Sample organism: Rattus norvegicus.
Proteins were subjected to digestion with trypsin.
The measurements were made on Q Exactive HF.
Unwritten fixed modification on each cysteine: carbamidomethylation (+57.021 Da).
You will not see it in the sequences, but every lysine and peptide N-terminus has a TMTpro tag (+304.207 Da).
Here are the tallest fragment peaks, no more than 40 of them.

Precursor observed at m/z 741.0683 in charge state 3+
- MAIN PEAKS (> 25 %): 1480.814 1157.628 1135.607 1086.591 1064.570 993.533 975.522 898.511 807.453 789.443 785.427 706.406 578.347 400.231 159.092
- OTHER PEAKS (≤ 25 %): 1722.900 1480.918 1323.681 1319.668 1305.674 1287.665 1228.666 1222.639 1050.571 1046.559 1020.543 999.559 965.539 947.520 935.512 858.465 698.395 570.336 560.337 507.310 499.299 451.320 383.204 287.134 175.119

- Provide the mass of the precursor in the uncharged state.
  2220.183 Da, the result of (m/z minus 1.00728) times 3.

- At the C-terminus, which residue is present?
  R, arginine.

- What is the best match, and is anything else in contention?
  TTAQTWAASTLSQAVPQR
Conf.: near certain, 99%

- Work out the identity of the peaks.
  - imm(W), 159.092
- y1, 175.119
- internal SQA, 287.134
- y3-NH3, 383.204
- y3, 400.231
- y4, 499.299
- b2, 507.310
- b3-H2O, 560.337
- y5, 570.336
- b3, 578.347
- y6, 698.395
- b4, 706.406
- y7, 785.427
- b5-H2O, 789.443
- b5, 807.453
- y8, 898.511
- a6, 965.539
- b6-H2O, 975.522
- b6, 993.533
- y9, 999.559
- b7-H2O, 1046.559
- b7, 1064.570
- y10, 1086.591
- b8, 1135.607
- y11, 1157.628
- b9, 1222.639
- y12, 1228.666
- b10-H2O, 1305.674
- b10, 1323.681
- b14, 1722.900